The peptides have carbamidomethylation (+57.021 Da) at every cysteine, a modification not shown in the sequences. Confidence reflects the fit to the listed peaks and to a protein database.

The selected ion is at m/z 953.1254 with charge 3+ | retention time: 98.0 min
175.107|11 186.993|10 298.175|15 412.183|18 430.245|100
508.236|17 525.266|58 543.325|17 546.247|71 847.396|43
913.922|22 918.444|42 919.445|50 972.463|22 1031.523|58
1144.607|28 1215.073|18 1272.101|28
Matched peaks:
546.247	y4
847.396	y7 +STI
918.444	y8 +A
1031.523	y9 +L
1144.607	y10 +L
972.463	y17(2+)
919.445	y25(3+)
913.922	b17(2+)
298.175	b3-H2O
175.107	a2
Rank 1: TTLNGEGLQHEDGHSHLLASTIPNCR
Conf.: uncertain
Also possible: none
Neutral mass: 2856.354 Da

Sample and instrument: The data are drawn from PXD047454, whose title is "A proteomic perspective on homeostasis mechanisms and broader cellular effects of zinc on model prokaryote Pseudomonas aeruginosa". The sample was taken from Pseudomonas aeruginosa PAO1. Recorded for this sample: material: cells; medium: M9 minimal medium; time: 16 h (mid-log phase). Digest: trypsin. MS/MS acquired on Q Exactive.